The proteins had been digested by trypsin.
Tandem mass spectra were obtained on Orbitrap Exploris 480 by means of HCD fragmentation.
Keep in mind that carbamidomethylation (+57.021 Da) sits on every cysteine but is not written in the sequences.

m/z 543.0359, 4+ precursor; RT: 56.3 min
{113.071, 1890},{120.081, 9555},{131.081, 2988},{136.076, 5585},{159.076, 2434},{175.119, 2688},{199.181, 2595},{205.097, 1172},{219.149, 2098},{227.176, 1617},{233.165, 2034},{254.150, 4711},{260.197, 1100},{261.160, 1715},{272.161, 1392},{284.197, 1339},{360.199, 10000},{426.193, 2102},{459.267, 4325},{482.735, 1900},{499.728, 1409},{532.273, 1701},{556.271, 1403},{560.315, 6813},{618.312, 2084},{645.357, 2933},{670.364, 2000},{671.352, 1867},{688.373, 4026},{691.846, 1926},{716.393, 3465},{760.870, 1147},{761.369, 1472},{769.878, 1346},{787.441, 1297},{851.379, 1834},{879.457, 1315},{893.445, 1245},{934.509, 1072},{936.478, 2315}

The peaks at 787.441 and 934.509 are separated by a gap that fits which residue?
Taking the difference yields 147.068, in agreement with phenylalanine (F), residue mass 147.068.

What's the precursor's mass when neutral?
2168.114 Da, i.e. (m/z − 1.00728) × 4.

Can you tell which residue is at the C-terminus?
Arginine, R.

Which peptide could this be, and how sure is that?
{"GTILFVSHDHQFVQTVANR": 0.99}

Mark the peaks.
F immonium 120.081
a2 131.081
b2 159.076
y1 175.119
IL-CO internal 199.181
IL internal 227.176
LF-CO internal 233.165
b3-H2O 254.150
LF internal 261.160
b3 272.161
y3 360.199
y4 459.267
y5 560.315
b11++ 618.312
y6-H2O 670.364
y6-NH3 671.352
y6 688.373
b12++ 691.846
y13-H2O++ 760.870
y13-NH3++ 761.369
y13++ 769.878
y7 787.441
y8 934.509
Probably mixed in: FGYALEEVR (2+, m/z 542.28): b2 205.097, y4 532.273, y5 645.357, y6 716.393, y7 879.457, y8 936.478